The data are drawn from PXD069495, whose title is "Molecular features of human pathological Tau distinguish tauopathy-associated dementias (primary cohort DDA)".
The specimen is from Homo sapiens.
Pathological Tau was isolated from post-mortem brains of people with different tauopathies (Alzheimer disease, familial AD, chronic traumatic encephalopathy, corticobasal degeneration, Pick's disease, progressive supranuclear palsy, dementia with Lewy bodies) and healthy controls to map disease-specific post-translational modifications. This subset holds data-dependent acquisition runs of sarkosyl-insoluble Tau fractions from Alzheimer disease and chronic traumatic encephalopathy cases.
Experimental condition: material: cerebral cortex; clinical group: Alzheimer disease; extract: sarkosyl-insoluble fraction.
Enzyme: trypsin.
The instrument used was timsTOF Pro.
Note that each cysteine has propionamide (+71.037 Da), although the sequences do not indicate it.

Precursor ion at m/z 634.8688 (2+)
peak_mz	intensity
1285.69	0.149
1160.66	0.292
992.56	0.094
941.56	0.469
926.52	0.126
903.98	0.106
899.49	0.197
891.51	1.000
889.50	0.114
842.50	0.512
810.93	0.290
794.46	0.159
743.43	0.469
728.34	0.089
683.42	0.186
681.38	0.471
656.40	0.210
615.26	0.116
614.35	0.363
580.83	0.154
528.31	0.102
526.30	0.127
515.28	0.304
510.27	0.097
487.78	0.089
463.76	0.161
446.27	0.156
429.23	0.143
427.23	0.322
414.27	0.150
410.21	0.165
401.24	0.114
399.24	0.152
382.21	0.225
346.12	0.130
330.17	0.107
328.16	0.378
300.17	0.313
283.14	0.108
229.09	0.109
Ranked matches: {"GGNVVVSLEGKPL": "99%"}
Modified residues: none; Chemical formula: C56H97N15O18; Theoretical neutral mass: 1267.7136 Da; Mass error: +7.4 ppm; Explained intensity: 37%; Bond coverage: 6 of 12; Source protein: Cofilin-2 (CFL2, Q9Y281); Species: Homo sapiens; Neutral mass: 1267.723 Da; Specificity: one end was not made by the enzyme; Residues the ladder does not order: G1-N3, L8-E9, G10-L13
Peaks accounted for: 229.09 -> b3; 328.16 -> b4; 330.17 -> int SLE; 399.24 -> a5; 410.21 -> b5-NH3; 414.27 -> y4; 427.23 -> b5; 429.23 -> int VSLE; 526.30 -> b6; 656.40 -> y6; 743.43 -> y7; 842.50 -> y8; 941.56 -> y9